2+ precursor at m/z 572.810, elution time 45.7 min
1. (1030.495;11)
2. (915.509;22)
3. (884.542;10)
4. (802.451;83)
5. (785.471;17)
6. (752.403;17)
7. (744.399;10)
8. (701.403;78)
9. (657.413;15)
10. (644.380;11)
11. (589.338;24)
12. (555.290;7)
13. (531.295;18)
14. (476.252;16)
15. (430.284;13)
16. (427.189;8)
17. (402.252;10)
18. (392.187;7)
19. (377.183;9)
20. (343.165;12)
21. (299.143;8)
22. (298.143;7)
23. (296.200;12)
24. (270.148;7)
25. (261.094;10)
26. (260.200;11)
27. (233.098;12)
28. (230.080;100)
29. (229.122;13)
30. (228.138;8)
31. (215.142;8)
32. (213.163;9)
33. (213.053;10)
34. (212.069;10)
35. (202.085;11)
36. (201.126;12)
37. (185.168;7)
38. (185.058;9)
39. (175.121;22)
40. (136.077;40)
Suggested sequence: DNLTGLENIR - 99%
PTMs: none
Share of listed intensity explained: 54%
Cleavages seen: 7 of 9
Order not shown by the fragments: D1-N2, N8-I9
Explained peaks:
1. (1030.495;11) [?]
2. (915.509;22) [?]
3. (884.542;10) [?]
4. (802.451;83) [y(7)]
5. (785.471;17) [?]
6. (752.403;17) [?]
7. (744.399;10) [?]
8. (701.403;78) [y(6)]
9. (657.413;15) [?]
10. (644.380;11) [y(5)]
11. (589.338;24) [?]
12. (555.290;7) [?]
13. (531.295;18) [y(4)]
14. (476.252;16) [?]
15. (430.284;13) [?]
16. (427.189;8) [b(4)-NH3]
17. (402.252;10) [y(3)]
18. (392.187;7) [?]
19. (377.183;9) [?]
20. (343.165;12) [b(3)]
21. (299.143;8) [?]
22. (298.143;7) [?]
23. (296.200;12) [?]
24. (270.148;7) [?]
25. (261.094;10) [?]
26. (260.200;11) [?]
27. (233.098;12) [?]
28. (230.080;100) [b(2)]
29. (229.122;13) [?]
30. (228.138;8) [int. NL]
31. (215.142;8) [int. LT]
32. (213.163;9) [?]
33. (213.053;10) [b(2)-NH3]
34. (212.069;10) [b(2)-H2O]
35. (202.085;11) [a(2)]
36. (201.126;12) [?]
37. (185.168;7) [?]
38. (185.058;9) [?]
39. (175.121;22) [y(1)]
40. (136.077;40) [?]
Likely co-fragmented peptide: EMVQNIAALR (2+), giving 261.094 b(2), 430.284 y(4), 657.413 y(6), 785.471 y(7), 884.542 y(8)

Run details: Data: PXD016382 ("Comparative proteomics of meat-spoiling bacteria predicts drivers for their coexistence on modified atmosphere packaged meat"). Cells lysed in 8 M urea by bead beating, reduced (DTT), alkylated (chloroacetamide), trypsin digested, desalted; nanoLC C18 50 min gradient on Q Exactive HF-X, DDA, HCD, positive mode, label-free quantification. Conditions of this sample: material: bacterial cells; medium: meat simulation medium; time: exponential growth phase. Enzyme: trypsin. Peptides were fragmented with HCD and the spectra were recorded on Q Exactive HF-X.